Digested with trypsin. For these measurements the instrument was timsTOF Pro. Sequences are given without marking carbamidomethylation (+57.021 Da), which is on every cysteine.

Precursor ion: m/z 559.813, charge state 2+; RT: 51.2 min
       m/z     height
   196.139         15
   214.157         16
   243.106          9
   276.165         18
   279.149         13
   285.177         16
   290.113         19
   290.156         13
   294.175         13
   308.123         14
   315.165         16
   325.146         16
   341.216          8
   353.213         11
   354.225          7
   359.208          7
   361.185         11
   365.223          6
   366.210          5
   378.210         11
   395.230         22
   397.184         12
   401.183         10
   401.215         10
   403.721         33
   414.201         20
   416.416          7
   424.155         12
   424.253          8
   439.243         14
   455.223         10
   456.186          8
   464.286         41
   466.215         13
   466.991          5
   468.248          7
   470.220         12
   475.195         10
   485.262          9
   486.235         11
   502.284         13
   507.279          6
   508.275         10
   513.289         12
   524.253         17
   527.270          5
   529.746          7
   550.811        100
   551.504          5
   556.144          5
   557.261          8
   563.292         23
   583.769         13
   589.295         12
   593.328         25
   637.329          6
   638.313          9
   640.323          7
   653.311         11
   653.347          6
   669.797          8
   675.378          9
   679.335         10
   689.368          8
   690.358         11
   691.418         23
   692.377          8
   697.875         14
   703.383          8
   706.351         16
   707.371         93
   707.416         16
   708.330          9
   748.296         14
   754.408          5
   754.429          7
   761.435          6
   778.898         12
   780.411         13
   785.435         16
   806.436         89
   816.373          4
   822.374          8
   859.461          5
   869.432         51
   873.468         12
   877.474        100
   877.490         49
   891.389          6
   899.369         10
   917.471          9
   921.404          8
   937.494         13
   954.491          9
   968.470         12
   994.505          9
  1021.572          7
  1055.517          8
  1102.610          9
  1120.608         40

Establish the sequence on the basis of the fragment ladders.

Neutral precursor mass: 1117.611 Da, from m/z 559.813 at charge 2+.

y-ion series, C-terminus onward, starting at 19.018 (water plus a proton):
y2 294.175: +275.157 = a gap that could be F + K
y3 365.223: +71.048 = A
y4 464.286: +99.063 = V
y5 593.328: +129.042 = E
y6 707.371: +114.043 = N
y7 806.436: +99.065 = V
y8 877.474: +71.038 = A
Step from the final y ion to the whole peptide (MH+): 241.14 = a gap that could be L/I + Q

From these steps alone: [gap 241.14]AVNEVA[gap 275.157].

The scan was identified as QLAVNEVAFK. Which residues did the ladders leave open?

- QL: calculated 241.143, observed 241.14
- FK: calculated 275.163, observed 275.157
Whole peptide: calculated 1117.613 Da, measured 1117.611.

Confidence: 99%
Annotation: 294.18 (y2) | 365.22 (y3) | 464.29 (y4) | 593.33 (y5) | 707.37 (y6) | 806.44 (y7) | 403.72 (y7++) | 877.47 (y8) | 439.24 (y8++) | 754.41 (b7) | 689.37 (y6-H2O) | 859.46 (y8-H2O) | 395.23 (b4-NH3) | 637.33 (b6-H2O) | 638.31 (b6-NH3) | 954.49 (b9-H2O) | 214.16 (a2) | 550.81 (parent-H2O++) | 414.20 (internal AVNE)